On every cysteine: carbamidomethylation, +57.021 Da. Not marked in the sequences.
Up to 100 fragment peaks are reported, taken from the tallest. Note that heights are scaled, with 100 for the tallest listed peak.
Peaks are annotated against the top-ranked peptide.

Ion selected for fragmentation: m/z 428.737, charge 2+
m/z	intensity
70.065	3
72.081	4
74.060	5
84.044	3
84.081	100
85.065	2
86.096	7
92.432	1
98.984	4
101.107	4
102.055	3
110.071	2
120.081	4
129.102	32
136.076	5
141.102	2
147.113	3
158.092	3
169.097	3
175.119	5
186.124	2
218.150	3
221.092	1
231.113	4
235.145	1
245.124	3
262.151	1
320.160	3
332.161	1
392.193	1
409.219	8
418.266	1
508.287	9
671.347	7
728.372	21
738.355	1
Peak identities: 72.081 [Imm-V], 84.081 [Imm-K-NH3], 101.107 [a1], 120.081 [Imm-F], 136.076 [Imm-Y], 158.092 [y1-NH3], 169.097 [b2-NH3], 175.119 [y1], 186.124 [b2], 245.124 [y2-NH3], 262.151 [y2], 320.160 [int GYV], 332.161 [b3-NH3], 392.193 [y3-NH3], 409.219 [y3], 508.287 [y4], 671.347 [y5], 728.372 [y6]
Best match: KGYVFSR
Posterior probability: 0.99

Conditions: Sample details: organism: Helicobacter pylori. The protease used was trypsin.